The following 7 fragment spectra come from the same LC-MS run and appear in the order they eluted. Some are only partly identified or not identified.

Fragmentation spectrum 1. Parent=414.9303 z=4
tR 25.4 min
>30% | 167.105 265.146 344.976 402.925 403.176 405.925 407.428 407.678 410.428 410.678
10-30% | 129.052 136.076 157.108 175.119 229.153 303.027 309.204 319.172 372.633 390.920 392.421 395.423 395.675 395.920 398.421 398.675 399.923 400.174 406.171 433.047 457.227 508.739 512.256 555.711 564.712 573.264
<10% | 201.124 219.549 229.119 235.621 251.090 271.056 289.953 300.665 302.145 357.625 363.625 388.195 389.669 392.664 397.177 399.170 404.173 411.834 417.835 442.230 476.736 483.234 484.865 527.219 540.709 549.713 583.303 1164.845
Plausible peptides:
  RRTDAPSEGGEGSGSR and a calcium ion in place of two protons (+37.947 Da), position not fixed by the fragments (tentative, 40%)
Fragment ions: b2++ at 157.108, y1 at 175.119, b4++ at 265.146, b5++ at 300.665, y3-NH3 at 302.145, y3 at 319.172, y8-H2O++ at 363.625, y8++ at 372.633, y4-H2O at 388.195, precursor-H2O++++ at 410.428, precursor-H2O++++ isotope at 410.678, b12+++ at 417.835, b8++ at 457.227, b9-H2O++ at 476.736, b4-NH3 at 512.256, y12-H2O++ at 555.711, y12++ at 564.712

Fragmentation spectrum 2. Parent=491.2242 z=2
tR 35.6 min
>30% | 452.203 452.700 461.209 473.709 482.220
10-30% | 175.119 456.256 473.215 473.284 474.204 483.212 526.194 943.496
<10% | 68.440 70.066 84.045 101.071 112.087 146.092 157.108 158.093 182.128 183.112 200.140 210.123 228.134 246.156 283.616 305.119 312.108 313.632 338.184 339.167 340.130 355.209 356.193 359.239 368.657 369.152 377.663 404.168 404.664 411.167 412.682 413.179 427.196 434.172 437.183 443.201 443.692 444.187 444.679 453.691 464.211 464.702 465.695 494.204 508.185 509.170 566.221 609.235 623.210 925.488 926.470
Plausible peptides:
  QVQDNLAR plus a calcium ion in place of two protons (+37.947 Da), site not determined (good, 90%)
Fragment ions: Imm-Q-NH3 at 84.045, a1 at 101.071, Imm-R-NH3 at 112.087, y1-H2O at 157.108, y1-NH3 at 158.093, y1 at 175.119, a2 at 200.140, b2-H2O at 210.123, b2 at 228.134, y2 at 246.156, y5-NH3++ at 305.119, y5++ at 313.632, b3-H2O at 338.184, b3-NH3 at 339.167, b3 at 356.193, y3 at 359.239, y6-H2O++ at 368.657, y6-NH3++ at 369.152, y6++ at 377.663, y7++ at 427.196, y4-NH3 at 456.256, y4 at 473.284, precursor-H2O++ at 482.220, b4 at 509.170, y5-NH3 at 609.235, b5 at 623.210

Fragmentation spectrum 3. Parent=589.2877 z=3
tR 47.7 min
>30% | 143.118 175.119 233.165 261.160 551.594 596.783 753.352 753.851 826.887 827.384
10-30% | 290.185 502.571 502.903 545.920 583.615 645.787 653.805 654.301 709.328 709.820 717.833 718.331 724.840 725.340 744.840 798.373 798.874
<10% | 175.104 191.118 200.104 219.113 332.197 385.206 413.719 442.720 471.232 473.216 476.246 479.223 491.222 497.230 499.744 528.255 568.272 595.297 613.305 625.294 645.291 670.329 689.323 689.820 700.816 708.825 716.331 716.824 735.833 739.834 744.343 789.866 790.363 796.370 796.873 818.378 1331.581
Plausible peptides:
  LFAQNHND[Carbamidomethyl]RHSVDR (tentative, 40%)
  LFAQNH[Carbamidomethyl]NDRHSVDR (speculative, 25%)
  LFAQNHNDRH[Carbamidomethyl]SVDR (speculative, 5%)
Fragment ions for the first candidate: y1 at 175.119, internal FA-CO at 191.118, internal AQ at 200.104, internal FA at 219.113, a2 at 233.165, b2 at 261.160, b3 at 332.197, y6++ at 385.206, y7++ at 471.232, y4 at 476.246, y12+++ at 502.571, y12+++ isotope at 502.903, y8++ at 528.255, y13+++ at 551.594, b9-H2O++ at 568.272, precursor-NH3+++ at 583.615, y5-H2O at 595.297, y9++ at 596.783, y5 at 613.305, y10-NH3++ at 645.291, y10-NH3++ isotope at 645.787, y10++ at 653.805, y10++ isotope at 654.301, b11++ at 689.323, b11++ isotope at 689.820, y11-H2O++ at 708.825, y11++ at 717.833, y11++ isotope at 718.331, y12-H2O++ at 744.343, y12-NH3++ at 744.840, y12++ at 753.352, y12++ isotope at 753.851, b13++ at 796.370, b13++ isotope at 796.873, y13-NH3++ at 818.378, y13++ at 826.887, y13++ isotope at 827.384

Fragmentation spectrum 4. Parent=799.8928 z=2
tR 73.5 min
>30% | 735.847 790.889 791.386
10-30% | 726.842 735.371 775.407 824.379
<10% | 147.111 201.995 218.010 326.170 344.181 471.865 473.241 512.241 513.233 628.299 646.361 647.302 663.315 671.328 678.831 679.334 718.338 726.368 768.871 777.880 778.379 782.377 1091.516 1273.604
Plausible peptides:
  ELTFPVDERNTQK and a sodium ion in place of a proton (+21.982 Da), position not fixed by the fragments (good, 90%)
Fragment ions: y1 at 147.111, b3-H2O at 326.170, b3 at 344.181, b4-H2O at 473.241, y10++ at 628.299, y5 at 646.361, y11++ at 678.831, y11++ isotope at 679.334, y12-H2O++ at 726.368, b12++ at 726.842, y12++ at 735.371, y6 at 775.407, precursor-H2O++ at 790.889, precursor-NH3++ at 791.386, b7 at 824.379, b9-H2O at 1091.516

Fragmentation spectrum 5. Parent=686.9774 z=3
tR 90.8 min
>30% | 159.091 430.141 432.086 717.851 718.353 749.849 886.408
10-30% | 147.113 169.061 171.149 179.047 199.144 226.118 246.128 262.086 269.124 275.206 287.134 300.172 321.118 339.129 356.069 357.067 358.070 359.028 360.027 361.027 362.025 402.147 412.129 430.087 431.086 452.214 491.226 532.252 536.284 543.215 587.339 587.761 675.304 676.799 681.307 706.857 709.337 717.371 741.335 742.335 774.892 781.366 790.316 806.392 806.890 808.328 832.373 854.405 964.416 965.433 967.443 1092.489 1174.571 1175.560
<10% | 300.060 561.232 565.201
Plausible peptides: no peptide assigned

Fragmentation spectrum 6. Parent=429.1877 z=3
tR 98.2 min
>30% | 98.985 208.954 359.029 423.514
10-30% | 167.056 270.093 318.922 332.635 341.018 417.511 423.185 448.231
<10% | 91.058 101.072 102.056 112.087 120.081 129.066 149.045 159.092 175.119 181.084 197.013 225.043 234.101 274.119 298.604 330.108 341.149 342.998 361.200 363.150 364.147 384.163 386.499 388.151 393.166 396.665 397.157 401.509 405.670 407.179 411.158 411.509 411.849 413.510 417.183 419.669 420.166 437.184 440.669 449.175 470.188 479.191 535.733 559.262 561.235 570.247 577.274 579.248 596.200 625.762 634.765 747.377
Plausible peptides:
  QSLGDGLESWR and a calcium ion in place of two protons (+37.947 Da), position not fixed by the fragments (good, 90%)
Fragment ions: a1 at 101.072, Imm-E at 102.056, Imm-R-NH3 at 112.087, Imm-W at 159.092, y1 at 175.119, y2 at 361.200, y10+++ at 386.499, precursor-H2O+++ at 423.185, precursor-NH3+++ at 423.514, y3 at 448.231, y8-H2O++ at 470.188, y8++ at 479.191, y9++ at 535.733, y4-H2O at 559.262, y10-H2O++ at 570.247, y4 at 577.274, y10++ at 579.248, b6 at 596.200, y6 at 747.377

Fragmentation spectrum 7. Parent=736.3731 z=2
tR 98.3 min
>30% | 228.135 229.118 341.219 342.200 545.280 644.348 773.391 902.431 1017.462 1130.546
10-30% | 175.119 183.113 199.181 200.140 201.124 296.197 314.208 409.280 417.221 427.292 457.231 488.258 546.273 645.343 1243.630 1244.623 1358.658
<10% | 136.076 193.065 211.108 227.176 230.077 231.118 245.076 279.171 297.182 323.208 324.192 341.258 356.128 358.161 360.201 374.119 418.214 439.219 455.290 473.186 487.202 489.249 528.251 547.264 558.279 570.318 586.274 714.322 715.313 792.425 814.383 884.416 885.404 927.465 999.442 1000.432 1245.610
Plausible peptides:
  IN[Deamidated]LLDEEVGAGGQR (good, 95%)
Fragment ions: y1 at 175.119, internal LL-CO at 199.181, a2 at 201.124, b2-H2O at 211.108, internal LL at 227.176, internal VGA at 228.135, b2 at 229.118, internal DE at 245.076, a3 at 314.208, b3-H2O at 324.192, b3 at 342.200, internal LDE at 358.161, y3 at 360.201, internal DEE at 374.119, y4 at 417.221, a4 at 427.292, b4 at 455.290, internal N[Deamidated]LLD at 457.231, internal DEEV at 473.186, internal LDEE at 487.202, y5 at 488.258, y6-NH3 at 528.251, y6 at 545.280, b5 at 570.318, y7 at 644.348, y8 at 773.391, y9-H2O at 884.416, y9-NH3 at 885.404, y9 at 902.431, b8 at 927.465, y10-H2O at 999.442, y10-NH3 at 1000.432, y10 at 1017.462, y11 at 1130.546, y12 at 1243.630, y12 isotope at 1244.623, y13 at 1358.658

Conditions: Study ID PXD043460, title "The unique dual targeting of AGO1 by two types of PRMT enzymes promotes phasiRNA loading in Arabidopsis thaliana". The sample is from Arabidopsis thaliana. Conditions of this sample: extract: in-gel trypsin digest. The proteins underwent trypsin digestion. Instrument used: Q Exactive.